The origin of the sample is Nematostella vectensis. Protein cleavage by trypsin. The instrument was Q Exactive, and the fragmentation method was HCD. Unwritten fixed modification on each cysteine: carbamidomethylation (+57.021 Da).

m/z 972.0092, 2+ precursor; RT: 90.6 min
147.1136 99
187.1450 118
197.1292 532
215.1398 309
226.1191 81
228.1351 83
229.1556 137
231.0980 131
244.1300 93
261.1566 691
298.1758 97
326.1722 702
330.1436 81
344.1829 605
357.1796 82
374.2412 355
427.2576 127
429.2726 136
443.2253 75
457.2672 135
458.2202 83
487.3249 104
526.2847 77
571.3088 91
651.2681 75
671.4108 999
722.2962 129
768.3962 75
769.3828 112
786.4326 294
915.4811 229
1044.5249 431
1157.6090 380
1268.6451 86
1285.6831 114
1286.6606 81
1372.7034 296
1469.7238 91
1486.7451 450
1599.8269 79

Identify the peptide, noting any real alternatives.
1) ITEINSQLEEDPSLINK 99%

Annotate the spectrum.
671.4108 y6; 326.1722 b3-H2O; 261.1566 y2; 344.1829 b3; 197.1292 b2-H2O; 1486.7451 y13; 1044.5249 y9; 1157.6090 y10; 374.2412 y3; 215.1398 b2; 1372.7034 y12; 786.4326 y7; 915.4811 y8; 429.2726 a4; 457.2672 b4; 231.0980 internal TE; 187.1450 a2; 769.3828 b7-NH3; 487.3249 y4; 147.1136 y1; 298.1758 internal PSL; 244.1300 y2-NH3; 1469.7238 y13-NH3; 571.3088 b5; 1268.6451 y11-NH3; 228.1351 internal IN; 357.1796 internal EIN; 330.1436 internal NSQ; 1599.8269 y14; 768.3962 b7-H2O; 443.2253 internal INSQ

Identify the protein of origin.
Glycine cleavage system H protein (NEMVEDRAFT_v1g81576, A7RHF2), residues 72 to 88.

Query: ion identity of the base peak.
Ion: y6. m/z: 671.4108. Corresponds to the last 6 residues (PSLINK), charge 1+.